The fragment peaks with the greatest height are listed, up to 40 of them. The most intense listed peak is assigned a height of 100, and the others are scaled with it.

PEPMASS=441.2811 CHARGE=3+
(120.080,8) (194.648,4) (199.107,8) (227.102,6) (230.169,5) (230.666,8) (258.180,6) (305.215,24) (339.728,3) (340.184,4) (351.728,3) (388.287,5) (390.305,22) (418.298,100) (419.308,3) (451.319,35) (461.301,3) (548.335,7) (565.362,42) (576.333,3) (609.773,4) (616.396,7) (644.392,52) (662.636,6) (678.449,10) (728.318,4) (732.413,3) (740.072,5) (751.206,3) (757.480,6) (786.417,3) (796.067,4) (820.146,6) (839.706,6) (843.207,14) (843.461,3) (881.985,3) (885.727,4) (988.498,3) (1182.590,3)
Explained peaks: y1 +K[TMTpro] = 451.319 | y3 +GG = 565.362 | y4 +L = 678.449 | y4++ = 339.728 | b1 +[TMTpro]-I = 418.298 | b3 +PE = 644.392 | b4 +L = 757.480 | y3-NH3 = 548.335 | a1 = 390.305 | a3 = 616.396 | int(PE-CO) = 199.107 | int(PE) = 227.102 | int(PEL) = 340.184 | whole tag = 305.215
Candidates:
* [TMTpro]-IPELGGK[TMTpro]: very likely
Mods: a TMTpro tag on the N-terminus and a TMTpro tag on K7; Chemical formula: C48[13C]14H106N10[15N]4O16; Theoretical neutral mass: 1320.8262 Da; Precursor mass error: -3.6 ppm; Share of listed intensity explained: 72%; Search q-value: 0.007; Protein: Histone-lysine N-methyltransferase 2C (KMT2C, Q8NEZ4); Residues: 1512-1518; Taxon: Homo sapiens; Observed mass: 1320.821 Da; Order not fixed by the main ion series: P2-E3

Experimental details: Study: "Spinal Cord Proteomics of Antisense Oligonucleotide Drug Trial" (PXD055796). Species: Homo sapiens. Sample conditions: run type: fraction series; material: spinal cord tissue; extract: high-pH reversed-phase peptide fraction; fraction: 05. The proteins had been digested by trypsin. The instrument was Orbitrap Astral, and the fragmentation method was HCD.